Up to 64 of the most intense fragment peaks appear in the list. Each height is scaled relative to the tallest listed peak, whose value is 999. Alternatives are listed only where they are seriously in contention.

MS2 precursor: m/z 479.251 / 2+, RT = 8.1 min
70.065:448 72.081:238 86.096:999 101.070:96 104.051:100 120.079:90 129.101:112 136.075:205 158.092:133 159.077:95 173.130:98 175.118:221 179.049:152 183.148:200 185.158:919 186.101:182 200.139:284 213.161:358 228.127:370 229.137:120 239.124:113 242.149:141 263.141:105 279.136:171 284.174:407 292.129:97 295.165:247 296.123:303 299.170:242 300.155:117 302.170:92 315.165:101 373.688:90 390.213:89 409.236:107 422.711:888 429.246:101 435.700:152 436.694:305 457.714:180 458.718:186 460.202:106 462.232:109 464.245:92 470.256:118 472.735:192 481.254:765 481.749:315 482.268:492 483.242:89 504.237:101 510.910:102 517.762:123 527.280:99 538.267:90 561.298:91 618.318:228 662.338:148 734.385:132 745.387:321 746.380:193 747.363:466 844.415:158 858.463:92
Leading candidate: LPEGGELSR
Confidence: firm, 99%
Elemental formula: C40H68N12O15; Calculated mass: 956.4927 Da; Explained intensity: 28%; Source protein: Aspartate--tRNA(Asp/Asn) ligase (aspS, G4STG5); Organism: Methylotuvimicrobium alcaliphilum
Labelled peaks: 70.065 -> Imm-P, 86.096 -> Imm-L/I, 158.092 -> y1-NH3+, 175.118 -> y1+, 183.148 -> a2+, 300.155 -> int GEL, 422.711 -> y8++, 561.298 -> y5+, 618.318 -> y6+, 747.363 -> y7+, 844.415 -> y8+

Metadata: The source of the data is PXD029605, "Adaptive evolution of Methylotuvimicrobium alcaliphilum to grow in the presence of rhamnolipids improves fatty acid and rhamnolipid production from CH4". Derived from Methylotuvimicrobium alcaliphilum 20Z. The sample: material: cells; medium: Pi medium with methane. The digesting enzyme was trypsin. Instrument used: 6550 iFunnel Q-TOF LC/MS.